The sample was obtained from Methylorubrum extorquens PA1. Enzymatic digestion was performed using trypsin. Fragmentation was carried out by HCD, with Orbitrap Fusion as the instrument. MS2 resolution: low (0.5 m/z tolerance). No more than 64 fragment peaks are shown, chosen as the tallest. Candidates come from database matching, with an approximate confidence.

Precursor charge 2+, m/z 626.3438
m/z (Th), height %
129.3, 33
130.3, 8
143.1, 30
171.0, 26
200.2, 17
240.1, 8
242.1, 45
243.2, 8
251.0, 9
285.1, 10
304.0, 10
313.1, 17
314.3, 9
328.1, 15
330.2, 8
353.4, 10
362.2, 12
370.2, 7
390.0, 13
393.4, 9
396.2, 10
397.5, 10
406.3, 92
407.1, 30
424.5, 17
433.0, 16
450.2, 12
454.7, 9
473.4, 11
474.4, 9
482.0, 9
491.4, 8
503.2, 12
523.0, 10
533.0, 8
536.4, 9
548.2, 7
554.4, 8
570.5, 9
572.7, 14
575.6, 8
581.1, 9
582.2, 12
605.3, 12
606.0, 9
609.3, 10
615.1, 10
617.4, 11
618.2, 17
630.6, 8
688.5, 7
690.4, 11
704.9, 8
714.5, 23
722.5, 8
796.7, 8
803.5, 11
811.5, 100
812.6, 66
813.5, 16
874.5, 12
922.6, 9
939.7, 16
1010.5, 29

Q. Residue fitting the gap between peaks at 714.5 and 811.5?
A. The spacing of 97.0 matches proline (P), whose residue mass is 97.1.

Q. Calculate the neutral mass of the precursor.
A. 1250.673 Da, calculated as (m/z − 1.00728) × 2.

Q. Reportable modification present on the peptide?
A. The answer is no.

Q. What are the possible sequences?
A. {"GIAAQPPGSIQGR": 0.99}

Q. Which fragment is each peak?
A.
143.1,a2
171.0,b2
242.1,b3
285.1,a4
313.1,b4
406.3,y8++
473.4,y4
714.5,y7
811.5,y8
812.6,y8 isotope
874.5,b10-H2O
1010.5,y10

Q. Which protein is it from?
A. Phosphoenolpyruvate carboxylase (ppc, A0A1S1P929), residues 630 to 642.